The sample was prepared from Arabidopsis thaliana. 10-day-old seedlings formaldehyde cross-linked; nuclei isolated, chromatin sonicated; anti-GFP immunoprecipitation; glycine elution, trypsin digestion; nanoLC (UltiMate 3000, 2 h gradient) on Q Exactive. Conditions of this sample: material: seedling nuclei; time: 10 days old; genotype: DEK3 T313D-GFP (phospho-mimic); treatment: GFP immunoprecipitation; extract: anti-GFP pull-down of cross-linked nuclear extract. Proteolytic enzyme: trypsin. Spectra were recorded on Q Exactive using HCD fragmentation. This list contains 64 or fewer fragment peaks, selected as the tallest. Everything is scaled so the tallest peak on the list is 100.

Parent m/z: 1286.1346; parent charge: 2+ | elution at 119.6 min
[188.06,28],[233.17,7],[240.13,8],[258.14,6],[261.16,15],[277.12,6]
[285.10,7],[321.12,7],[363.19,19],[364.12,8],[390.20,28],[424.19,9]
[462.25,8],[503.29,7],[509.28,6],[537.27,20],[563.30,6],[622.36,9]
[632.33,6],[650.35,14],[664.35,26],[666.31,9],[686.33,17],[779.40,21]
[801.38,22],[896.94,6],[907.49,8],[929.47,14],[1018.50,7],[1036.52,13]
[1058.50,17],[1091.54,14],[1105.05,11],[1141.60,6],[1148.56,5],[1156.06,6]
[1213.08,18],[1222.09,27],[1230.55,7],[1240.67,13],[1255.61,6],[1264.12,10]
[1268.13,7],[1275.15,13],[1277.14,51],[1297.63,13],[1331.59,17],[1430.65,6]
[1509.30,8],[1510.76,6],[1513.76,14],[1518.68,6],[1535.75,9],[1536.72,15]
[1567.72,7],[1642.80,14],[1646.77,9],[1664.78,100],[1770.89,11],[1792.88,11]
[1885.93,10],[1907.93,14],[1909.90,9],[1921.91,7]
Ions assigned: {"233.17": "a2", "258.14": "y2-H2O", "261.16": "b2", "277.12": "internal FE", "363.19": "y3", "390.20": "b3", "424.19": "internal FEF", "462.25": "y4", "509.28": "a4", "537.27": "b4", "563.30": "y5", "622.36": "a5", "650.35": "b5", "664.35": "y6", "779.40": "b6", "896.94": "y17^2+", "907.49": "b7", "1058.50": "y10", "1091.54": "y20^2+", "1105.05": "b20^2+", "1141.60": "b9", "1148.56": "b21^2+", "1156.06": "y21^2+", "1213.08": "b22^2+", "1230.55": "y12", "1240.67": "b10", "1277.14": "prec-H2O^2+", "1331.59": "y13", "1430.65": "y14", "1513.76": "b13", "1567.72": "y15", "1646.77": "y16-H2O", "1664.78": "y16", "1770.89": "b16", "1792.88": "y17", "1907.93": "b17", "1921.91": "y18"}
Peptide: LFEFLEKPHVTGDVTGDTTVSEK, carrying a sodium ion in place of a proton (+21.982 Da) at an undetermined site
Confidence in the match: very likely, 90%
Close rivals: none close
Neutral mass: 2570.255 Da